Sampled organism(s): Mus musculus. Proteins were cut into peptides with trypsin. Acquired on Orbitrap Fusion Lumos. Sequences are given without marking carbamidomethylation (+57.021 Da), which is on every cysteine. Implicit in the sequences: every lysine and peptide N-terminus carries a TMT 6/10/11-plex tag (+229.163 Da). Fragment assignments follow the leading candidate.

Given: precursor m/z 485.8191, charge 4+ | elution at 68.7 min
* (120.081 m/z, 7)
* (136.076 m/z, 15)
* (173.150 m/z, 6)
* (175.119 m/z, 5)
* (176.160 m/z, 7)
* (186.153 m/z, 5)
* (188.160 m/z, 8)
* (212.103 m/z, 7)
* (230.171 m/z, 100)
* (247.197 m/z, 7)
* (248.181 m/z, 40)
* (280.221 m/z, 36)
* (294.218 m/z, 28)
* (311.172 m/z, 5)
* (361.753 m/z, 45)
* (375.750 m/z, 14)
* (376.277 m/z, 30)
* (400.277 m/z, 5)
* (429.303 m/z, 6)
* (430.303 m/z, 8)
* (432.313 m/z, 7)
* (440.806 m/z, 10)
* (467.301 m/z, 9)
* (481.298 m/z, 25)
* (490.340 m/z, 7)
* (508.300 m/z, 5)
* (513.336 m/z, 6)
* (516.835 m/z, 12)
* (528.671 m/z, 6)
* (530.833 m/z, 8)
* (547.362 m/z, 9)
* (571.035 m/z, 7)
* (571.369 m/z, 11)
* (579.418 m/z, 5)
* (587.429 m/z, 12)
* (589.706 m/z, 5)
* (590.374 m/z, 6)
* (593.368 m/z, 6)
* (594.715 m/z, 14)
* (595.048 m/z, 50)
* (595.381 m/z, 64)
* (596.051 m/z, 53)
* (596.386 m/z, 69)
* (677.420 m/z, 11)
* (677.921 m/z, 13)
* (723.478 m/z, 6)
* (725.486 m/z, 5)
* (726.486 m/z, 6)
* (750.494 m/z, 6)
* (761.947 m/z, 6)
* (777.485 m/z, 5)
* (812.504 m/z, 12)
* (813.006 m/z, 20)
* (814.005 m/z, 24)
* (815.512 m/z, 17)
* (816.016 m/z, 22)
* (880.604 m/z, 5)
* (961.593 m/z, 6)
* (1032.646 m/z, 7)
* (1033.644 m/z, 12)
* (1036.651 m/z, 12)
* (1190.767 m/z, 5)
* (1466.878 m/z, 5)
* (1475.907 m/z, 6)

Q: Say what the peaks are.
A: 376.277 (y1), 880.604 (y3), 440.806 (y3(2+)), 490.340 (y4(2+)), 547.362 (y5(2+)), 1190.767 (y6), 677.420 (y7(2+)), 587.429 (b1), 294.218 (b1(2+)), 750.494 (b2), 375.750 (b2(2+)), 961.593 (b4), 481.298 (b4(2+)), 530.833 (b5(2+)), 120.081 (immonium F), 136.076 (immonium Y), 230.171 (whole tag), 677.921 (y7(2+) iso1)

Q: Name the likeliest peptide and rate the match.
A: KYPNVFKK
Estimated probability: 99%
Not ruled out: n/a

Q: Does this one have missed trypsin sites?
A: After K1 and K7; 2 in total.